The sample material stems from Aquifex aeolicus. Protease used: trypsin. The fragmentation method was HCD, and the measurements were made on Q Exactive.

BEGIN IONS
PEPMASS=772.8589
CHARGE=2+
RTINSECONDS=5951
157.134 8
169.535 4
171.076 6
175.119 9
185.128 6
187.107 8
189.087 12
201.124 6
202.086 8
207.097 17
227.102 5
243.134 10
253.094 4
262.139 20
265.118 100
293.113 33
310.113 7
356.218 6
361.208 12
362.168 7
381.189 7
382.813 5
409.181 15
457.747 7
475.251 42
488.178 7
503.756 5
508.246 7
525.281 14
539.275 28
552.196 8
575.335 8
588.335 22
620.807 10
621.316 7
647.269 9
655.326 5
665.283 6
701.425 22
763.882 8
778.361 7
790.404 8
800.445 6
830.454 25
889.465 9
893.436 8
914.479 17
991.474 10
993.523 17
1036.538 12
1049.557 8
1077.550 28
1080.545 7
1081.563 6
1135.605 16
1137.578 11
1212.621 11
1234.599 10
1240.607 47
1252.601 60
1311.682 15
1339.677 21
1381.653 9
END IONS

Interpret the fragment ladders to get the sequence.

The neutral mass is 1543.703 Da for the 2+ precursor at m/z 772.8589.

Beginning at water plus a proton (19.018), read the y ions from the C-terminus:
y2 262.139: +243.121 = possibly D + K, or R + S
y3 361.208: +99.069 = V
y4 475.251: +114.043 = N
y5 588.335: +113.084 = L/I
y6 701.425: +113.090 = L/I
y7 830.454: +129.029 = E
y8 993.523: +163.069 = Y
y9 1080.545: +87.022 = S
y10 1137.578: +57.033 = G
y11 1252.601: +115.023 = a mass that would fit D
y12 1381.653: +129.052 = E
Delta mass, final y ion to intact peptide (MH+): 163.06 = Y

b series, read from the N-terminus, beginning at a proton (1.007):
b2 293.113: +292.106 = possibly E + Y
b(n) 552.196: +259.083 = possibly C(+57.02) + V, or M + Q

These singly charged ions give only part of the sequence: YE<gap 115.023>GSYELLNV<gap 243.121>. Read L as L or I.

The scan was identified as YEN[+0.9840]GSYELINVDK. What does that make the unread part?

- N[+0.9840]: calculated 115.027, observed 115.023
- DK: calculated 243.122, observed 243.121
Calculated mass 1543.704 Da; observed 1543.703 Da.

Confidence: 99%
Labelled peaks: {"243.134": "internal-EL", "262.139": "y2", "265.118": "a2", "293.113": "b2", "356.218": "internal-ELI", "361.208": "y3", "475.251": "y4", "552.196": "b5", "588.335": "y5", "701.425": "y6", "830.454": "y7", "993.523": "y8", "1080.545": "y9", "1137.578": "y10", "1234.599": "y11-H2O", "1252.601": "y11", "1381.653": "y12"}